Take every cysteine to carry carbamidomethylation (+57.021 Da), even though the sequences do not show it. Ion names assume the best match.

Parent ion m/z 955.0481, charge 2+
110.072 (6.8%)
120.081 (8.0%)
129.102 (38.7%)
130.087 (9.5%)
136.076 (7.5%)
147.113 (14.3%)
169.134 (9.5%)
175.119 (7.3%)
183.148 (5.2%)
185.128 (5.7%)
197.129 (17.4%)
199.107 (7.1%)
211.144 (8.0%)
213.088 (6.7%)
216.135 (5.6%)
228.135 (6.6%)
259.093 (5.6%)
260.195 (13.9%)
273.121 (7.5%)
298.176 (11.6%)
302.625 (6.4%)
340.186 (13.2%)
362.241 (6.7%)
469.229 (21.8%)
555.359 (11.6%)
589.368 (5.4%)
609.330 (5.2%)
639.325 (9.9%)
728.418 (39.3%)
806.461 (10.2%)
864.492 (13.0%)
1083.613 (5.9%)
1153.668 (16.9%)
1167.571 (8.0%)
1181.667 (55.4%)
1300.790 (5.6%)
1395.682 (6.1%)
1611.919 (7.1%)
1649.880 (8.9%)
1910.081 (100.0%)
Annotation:
147.113  y1 +K
260.195  y2 +L
728.418  y6
185.128  b2 +AI
555.359  b5 +TLR
864.492  b8 +PPD
1181.667  b11 +FAV
1649.880  b15
129.102  y1-H2O
130.087  y1-NH3
1153.668  a11
340.186  internal-PLE
469.229  internal-PLEE
120.081  imm F
Match: AITLRPPDFAVPLEELK (fairly confident, 90%)
Mods: none; Formula: C89H145N21O25; Precursor mass error: +5.0 ppm; Matched intensity: 48%; Bonds covered: 6 of 16; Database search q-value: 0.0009; Taxon: Brachypodium distachyon; Neutral mass: 1908.082 Da; Order not fixed by the main ion series: A1-I2, T3-R5, P6-D8, F9-V11, P12-E15

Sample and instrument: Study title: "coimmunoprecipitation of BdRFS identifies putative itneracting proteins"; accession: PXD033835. The sample is from Brachypodium distachyon. Sample details: material: leaf; health: healthy; extract: co-immunoprecipitation eluate, in-gel trypsin digest. The sample was digested using trypsin. Acquisition instrument: Q Exactive HF. Charge deconvolution was applied to those fragments whose charge was readable.